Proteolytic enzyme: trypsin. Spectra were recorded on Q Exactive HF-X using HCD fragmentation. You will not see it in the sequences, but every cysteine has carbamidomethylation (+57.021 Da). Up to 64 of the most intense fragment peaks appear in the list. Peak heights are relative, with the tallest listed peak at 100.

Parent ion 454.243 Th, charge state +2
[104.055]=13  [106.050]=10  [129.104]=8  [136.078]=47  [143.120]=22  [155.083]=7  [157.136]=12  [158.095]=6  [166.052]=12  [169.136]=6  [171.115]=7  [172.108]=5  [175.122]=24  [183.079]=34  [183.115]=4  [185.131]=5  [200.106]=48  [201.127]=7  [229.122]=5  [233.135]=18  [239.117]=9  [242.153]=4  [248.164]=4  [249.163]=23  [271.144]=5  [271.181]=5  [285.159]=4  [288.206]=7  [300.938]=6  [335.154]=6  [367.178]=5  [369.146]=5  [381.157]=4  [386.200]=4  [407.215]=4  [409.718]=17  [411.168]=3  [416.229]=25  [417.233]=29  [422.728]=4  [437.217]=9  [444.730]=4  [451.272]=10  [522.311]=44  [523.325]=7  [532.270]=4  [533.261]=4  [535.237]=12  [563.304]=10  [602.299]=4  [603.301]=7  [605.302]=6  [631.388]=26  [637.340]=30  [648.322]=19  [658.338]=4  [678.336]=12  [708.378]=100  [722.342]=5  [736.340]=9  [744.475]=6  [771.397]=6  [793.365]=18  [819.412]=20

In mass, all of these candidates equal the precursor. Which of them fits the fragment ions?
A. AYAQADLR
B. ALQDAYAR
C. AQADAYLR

The peptide is AQADAYLR (C). Ion types: b and y; matched: 2 for A, 2 for B and 8 for C.

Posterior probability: 99%
Assigned peaks:
- 136.08: imm. Y
- 158.10: y1-NH3
- 172.11: a2
- 175.12: y1
- 183.08: b2-NH3
- 200.11: b2
- 271.14: b3
- 271.18: y2-NH3
- 288.21: y2
- 369.15: b4-NH3
- 409.72: y7-H2O^2
- 451.27: y3
- 522.31: y4
- 637.34: y5
- 708.38: y6
- 819.41: y7-NH3